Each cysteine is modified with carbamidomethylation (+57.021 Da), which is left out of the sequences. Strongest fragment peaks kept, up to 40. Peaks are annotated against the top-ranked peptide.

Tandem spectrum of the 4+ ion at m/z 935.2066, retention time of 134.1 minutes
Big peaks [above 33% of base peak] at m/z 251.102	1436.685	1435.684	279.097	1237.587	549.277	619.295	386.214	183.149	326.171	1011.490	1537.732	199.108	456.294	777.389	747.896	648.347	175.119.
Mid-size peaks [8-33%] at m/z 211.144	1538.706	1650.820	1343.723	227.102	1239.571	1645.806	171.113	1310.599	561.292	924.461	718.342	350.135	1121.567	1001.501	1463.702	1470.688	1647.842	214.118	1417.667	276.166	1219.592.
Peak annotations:
175.119 y1 +R
386.214 y3 +PN
549.277 y4 +Y
648.347 y5 +V
777.389 y6 +E
924.461 y7 +F
1011.490 y8 +S
1237.587 y10 +PE
619.295 y10++
1435.684 y12 +PT
718.342 y12++
1645.806 y14 +PL
279.097 b2 +DY
350.135 b3 +A
1001.501 b9
1470.688 b13
1417.667 y12-H2O
251.102 a2
171.113 internal VA
183.149 internal PL-CO
199.108 internal PT
211.144 internal PL
227.102 internal PE
326.171 internal PLD
1436.685 y12 isotope
Interpretation: DYAPLDVARPWDAISSYTAPLPTPESFEVYPNR
Reliability: probable, 90%
PTMs: none
Chemical formula: C172H249N41O53
Theoretical neutral mass: 3736.8049 Da
Precursor mass error: -2.0 ppm
Explained intensity: 74%
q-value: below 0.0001
From protein: Saccharopine dehydrogenase, putative (SPO3309, Q5LNA3)
Location: 186-218
Species: Ruegeria pomeroyi
Precursor neutral mass: 3736.797 Da

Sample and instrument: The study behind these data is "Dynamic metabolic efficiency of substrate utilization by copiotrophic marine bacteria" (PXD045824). The study's record names Alteromonas macleodii and Ruegeria pomeroyi DSS-3. Experimental condition: strain: DSS-3; material: cells; medium: glucose + acetate. The digesting enzyme was trypsin. These spectra were measured on Orbitrap Fusion.